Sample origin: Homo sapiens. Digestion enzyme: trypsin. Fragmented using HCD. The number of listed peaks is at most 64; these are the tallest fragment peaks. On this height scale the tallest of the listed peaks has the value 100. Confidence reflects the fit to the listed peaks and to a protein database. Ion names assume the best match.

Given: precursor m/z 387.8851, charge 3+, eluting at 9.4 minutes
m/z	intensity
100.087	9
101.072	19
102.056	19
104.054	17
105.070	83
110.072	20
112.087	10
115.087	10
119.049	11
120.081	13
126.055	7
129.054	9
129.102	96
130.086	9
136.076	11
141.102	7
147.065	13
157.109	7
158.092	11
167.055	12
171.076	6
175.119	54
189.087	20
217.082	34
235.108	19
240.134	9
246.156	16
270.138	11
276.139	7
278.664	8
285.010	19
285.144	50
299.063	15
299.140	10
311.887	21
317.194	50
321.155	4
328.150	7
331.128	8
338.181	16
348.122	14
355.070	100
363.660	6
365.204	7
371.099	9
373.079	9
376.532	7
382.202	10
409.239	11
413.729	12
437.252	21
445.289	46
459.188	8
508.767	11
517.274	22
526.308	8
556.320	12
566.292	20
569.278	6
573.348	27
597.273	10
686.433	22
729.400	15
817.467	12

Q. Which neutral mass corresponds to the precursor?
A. First m/z − 1.00728, then × 3: 1160.633 Da.

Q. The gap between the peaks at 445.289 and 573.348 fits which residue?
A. Taking the difference yields 128.059, in agreement with glutamine (Q), residue mass 128.059.

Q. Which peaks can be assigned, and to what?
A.
| m/z | ion |
|---|---|
| 101.07 | Imm-Q |
| 102.06 | Imm-E |
| 104.05 | Imm-M |
| 112.09 | Imm-R-NH3 |
| 157.11 | y1-H2O |
| 158.09 | y1-NH3 |
| 175.12 | y1 |
| 246.16 | y2 |
| 278.66 | y5-NH3^2+ |
| 317.19 | y3 |
| 328.15 | b3-NH3 |
| 348.12 | int SEM |
| 409.24 | y7^2+ |
| 445.29 | y4 |
| 459.19 | b4-NH3 |
| 508.77 | y9-NH3^2+ |
| 517.27 | y9^2+ |
| 556.32 | y5-NH3 |
| 573.35 | y5 |
| 686.43 | y6 |
| 817.47 | y7 |

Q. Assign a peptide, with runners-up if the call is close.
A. KSEMLQKAAR
Est. probability: 0.99

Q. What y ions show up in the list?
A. y1, y2, y3, y4, y5, y6, y7 and y9.

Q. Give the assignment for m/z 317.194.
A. The m/z 317.194 peak is y3, meaning the last 3 residues (AAR), charge 1+.

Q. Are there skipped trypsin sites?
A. 2, on the C-terminal side of K1 and K7.

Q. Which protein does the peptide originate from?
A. FMR1 neighbor protein (FMR1NB, Q8N0W7), residues 238 to 247.